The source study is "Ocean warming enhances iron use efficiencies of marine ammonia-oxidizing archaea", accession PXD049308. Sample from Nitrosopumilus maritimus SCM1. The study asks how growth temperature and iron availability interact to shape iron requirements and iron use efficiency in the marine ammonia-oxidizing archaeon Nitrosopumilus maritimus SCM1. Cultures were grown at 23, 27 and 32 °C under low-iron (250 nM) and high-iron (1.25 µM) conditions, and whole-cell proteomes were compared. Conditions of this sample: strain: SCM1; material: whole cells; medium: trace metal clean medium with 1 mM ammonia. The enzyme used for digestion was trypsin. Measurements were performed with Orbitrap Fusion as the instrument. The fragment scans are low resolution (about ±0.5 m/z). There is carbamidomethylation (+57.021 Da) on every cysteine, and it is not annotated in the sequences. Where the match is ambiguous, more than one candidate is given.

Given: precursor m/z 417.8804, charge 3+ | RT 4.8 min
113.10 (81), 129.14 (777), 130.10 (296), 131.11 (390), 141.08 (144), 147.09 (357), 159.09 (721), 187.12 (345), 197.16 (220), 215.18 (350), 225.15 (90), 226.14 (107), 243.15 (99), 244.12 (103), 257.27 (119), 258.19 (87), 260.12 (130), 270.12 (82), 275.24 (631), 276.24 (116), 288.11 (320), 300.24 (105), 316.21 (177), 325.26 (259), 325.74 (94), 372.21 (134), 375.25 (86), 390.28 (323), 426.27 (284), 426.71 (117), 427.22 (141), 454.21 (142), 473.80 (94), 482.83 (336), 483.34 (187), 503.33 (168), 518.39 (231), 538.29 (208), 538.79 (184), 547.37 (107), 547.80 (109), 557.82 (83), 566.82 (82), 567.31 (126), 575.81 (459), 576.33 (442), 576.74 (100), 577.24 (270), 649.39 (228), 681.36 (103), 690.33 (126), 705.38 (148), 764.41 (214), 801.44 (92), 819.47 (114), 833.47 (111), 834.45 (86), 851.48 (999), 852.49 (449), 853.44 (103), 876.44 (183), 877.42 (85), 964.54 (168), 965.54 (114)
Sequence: TGEISDMKDKK
Estimated probability: 99%
Mods: none; Share of listed intensity explained: 57%; Bond coverage: 10 of 10; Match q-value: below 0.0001; Precursor neutral mass: 1250.619 Da; Stretches of unproven order: none
Fragment matches:
129.14 y1-18
131.11 a2
141.08 b2-18
147.09 y1
159.09 b2
257.27 y2-18
260.12 a3
270.12 b3-18
275.24 y2
288.11 b3
325.26 y5^2
372.21 y3-18
390.28 y3
426.27 y7^2
482.83 y8^2
518.39 y4
547.37 y9^2
575.81 y10^2
649.39 y5
764.41 y6
851.48 y7
852.49 y7 iso1
964.54 y8
965.54 y8 iso1